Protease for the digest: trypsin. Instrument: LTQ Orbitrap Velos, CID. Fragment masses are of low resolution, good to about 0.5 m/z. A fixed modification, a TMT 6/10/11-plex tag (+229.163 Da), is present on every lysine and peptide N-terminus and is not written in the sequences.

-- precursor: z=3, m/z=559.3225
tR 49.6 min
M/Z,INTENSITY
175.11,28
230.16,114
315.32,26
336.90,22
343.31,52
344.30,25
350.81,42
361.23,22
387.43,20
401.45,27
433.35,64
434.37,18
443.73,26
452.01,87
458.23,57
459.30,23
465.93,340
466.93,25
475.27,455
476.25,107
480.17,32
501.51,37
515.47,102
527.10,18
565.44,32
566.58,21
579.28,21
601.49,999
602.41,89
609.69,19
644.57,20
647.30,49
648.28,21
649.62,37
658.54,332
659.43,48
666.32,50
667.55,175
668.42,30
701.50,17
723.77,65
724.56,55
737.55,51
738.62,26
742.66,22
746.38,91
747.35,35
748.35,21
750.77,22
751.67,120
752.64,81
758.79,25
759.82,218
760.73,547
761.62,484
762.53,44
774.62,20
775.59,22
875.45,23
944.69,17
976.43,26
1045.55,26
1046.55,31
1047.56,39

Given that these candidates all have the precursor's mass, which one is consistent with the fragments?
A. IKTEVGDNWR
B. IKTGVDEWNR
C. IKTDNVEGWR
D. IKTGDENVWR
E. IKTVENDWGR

A, peptide IKTEVGDNWR. Matching b and y ions: 16 for A, 10 for B, 13 for C, 11 for D and 10 for E.

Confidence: 99%
Marked peaks:
175.11	y1
361.23	y2
475.27	y3
647.30	y5
746.38	y6
875.45	y7
976.43	y8
667.55	y9++
465.93	b4++
515.47	b5++
601.49	b7++
658.54	b8++
751.67	b9++
458.23	y3-NH3
459.30	y3-NH3 isotope
476.25	y3 isotope
648.28	y5 isotope
747.35	y6 isotope